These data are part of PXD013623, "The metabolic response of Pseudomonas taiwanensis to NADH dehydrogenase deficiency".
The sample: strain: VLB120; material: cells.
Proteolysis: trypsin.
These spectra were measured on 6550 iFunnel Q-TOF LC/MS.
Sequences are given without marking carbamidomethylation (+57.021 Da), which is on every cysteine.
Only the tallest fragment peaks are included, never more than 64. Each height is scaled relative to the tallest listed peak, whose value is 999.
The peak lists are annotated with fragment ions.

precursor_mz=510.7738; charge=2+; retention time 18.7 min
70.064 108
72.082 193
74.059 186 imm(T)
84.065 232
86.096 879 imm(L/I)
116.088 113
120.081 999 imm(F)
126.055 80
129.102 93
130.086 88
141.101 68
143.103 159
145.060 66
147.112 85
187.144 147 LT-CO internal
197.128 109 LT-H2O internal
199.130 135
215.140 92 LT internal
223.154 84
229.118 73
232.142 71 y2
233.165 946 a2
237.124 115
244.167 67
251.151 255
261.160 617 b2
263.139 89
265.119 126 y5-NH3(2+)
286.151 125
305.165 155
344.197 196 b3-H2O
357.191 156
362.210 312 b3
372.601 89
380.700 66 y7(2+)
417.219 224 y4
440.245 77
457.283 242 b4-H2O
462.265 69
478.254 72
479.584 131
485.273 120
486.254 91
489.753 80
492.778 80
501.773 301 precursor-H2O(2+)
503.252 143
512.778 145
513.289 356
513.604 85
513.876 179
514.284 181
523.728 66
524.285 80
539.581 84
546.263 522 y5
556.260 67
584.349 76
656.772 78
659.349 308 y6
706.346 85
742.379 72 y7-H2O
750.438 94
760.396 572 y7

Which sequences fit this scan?
1. FLTIEGQGR: 99%

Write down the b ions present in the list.
b2 and b3.

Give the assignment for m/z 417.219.
The signal at m/z 417.219 is annotated y4: the last 4 residues (GQGR), charge 1+.